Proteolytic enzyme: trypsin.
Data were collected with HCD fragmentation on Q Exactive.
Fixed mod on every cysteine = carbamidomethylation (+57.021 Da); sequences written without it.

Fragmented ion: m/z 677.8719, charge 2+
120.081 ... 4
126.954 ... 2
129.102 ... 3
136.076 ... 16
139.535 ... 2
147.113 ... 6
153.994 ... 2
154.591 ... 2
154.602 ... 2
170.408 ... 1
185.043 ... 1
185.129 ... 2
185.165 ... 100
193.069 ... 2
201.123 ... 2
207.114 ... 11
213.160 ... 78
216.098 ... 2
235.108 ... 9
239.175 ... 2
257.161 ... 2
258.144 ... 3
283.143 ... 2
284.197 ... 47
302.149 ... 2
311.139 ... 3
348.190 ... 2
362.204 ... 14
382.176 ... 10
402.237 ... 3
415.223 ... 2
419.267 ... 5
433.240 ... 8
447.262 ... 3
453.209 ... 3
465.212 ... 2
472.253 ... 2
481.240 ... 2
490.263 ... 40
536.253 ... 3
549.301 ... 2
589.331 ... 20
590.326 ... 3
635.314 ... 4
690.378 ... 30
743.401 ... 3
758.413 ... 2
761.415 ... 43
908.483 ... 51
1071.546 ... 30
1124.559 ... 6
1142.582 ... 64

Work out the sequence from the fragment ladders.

For the precursor at m/z 677.8719 in charge state 2+, the neutral mass is 1353.729 Da.

y series read C-terminus first; origin at water plus a proton (19.018):
y1 147.113: +128.095 = K
y3 362.204: +215.091 = perhaps N + T, or Q + S (order unknown)
y4 433.240: +71.036 = A
y5 490.263: +57.023 = G
y6 589.331: +99.068 = V
y7 690.378: +101.047 = T
y8 761.415: +71.037 = A
y9 908.483: +147.068 = F
y10 1071.546: +163.063 = Y
y11 1142.582: +71.036 = A
Final y -> MH+: 212.15 = perhaps L/I + V (order unknown)

b series, N-terminal end first, starting from the mass of a proton (1.007):
b2 213.160: +212.153 = perhaps L/I + V (order unknown)
b3 284.197: +71.037 = A
b4 447.262: +163.065 = Y

Combined: [212.153 Da]AYFATVGA[215.091 Da]K. These steps give only the mass of each gap.

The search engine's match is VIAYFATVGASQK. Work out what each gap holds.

212.153: VI, 212.152 by calculation
215.091: SQ, 215.091 by calculation
The whole peptide comes to 1353.729 Da, against 1353.729 measured.

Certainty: 0.99
Labelled peaks: 185.165 is a2, 213.160 is b2, 1142.582 is y11, 908.483 is y9, 284.197 is b3, 761.415 is y8, 490.263 is y5, 1071.546 is y10, 690.378 is y7, 589.331 is y6, 136.076 is Y immonium, 362.204 is y3, 207.114 is internal AY-CO, 382.176 is internal AYF, 235.108 is internal AY, 433.240 is y4, 147.113 is y1, 419.267 is a4, 120.081 is F immonium, 311.139 is internal YF, 743.401 is y8-H2O, 447.262 is b4, 129.102 is y1-H2O, 258.144 is y2-NH3, 216.098 is internal SQ, 472.253 is y5-H2O, 348.190 is internal IAY, 283.143 is internal YF-CO, 185.129 is internal IA, 257.161 is y2-H2O, 201.123 is internal TV